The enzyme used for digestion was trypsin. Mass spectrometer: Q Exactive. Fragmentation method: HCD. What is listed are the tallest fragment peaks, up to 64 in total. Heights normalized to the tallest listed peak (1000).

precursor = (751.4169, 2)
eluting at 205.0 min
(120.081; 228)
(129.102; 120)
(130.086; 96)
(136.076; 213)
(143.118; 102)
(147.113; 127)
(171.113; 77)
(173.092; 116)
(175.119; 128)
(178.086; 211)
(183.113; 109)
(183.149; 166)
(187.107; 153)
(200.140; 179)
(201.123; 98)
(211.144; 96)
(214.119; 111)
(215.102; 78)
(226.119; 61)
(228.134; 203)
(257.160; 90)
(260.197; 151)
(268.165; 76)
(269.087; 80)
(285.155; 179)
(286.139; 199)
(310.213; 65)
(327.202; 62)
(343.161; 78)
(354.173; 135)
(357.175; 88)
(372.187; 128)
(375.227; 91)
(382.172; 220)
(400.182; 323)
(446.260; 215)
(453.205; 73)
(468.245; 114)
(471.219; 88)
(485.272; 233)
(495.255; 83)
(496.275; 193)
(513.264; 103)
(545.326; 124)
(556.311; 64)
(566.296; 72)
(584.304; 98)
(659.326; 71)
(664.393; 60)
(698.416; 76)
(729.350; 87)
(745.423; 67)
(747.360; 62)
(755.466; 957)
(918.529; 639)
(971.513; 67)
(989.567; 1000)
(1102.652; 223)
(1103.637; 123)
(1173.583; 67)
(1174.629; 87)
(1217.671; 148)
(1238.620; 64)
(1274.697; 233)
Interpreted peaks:
mz,ion
129.102,y1-H2O
130.086,y1-NH3
136.076,Y immonium
143.118,internal-GI-CO
147.113,y1
171.113,internal-GI
183.149,internal-PL-CO
200.140,a3
211.144,internal-PL
228.134,b3
257.160,a4
260.197,y2
285.155,b4
286.139,internal-IGD
310.213,internal-PLV
343.161,internal-GIGD
357.175,internal-GDIA
372.187,a5
375.227,y3
382.172,b5-H2O
400.182,b5
446.260,y4
485.272,a6
495.255,b6-H2O
496.275,internal-PLVAD
513.264,b6
545.326,y5
556.311,a7
566.296,b7-H2O
584.304,b7
729.350,b8-H2O
747.360,b8
755.466,y7
918.529,y8
989.567,y9
1102.652,y10
1217.671,y11
1274.697,y12
What it could be:
#1 GGIGDIAYPLVADLK [low, 50%]
#2 GGLGDLAYPLVADLK [low, 50%]
Mass alone cannot separate the I and L versions.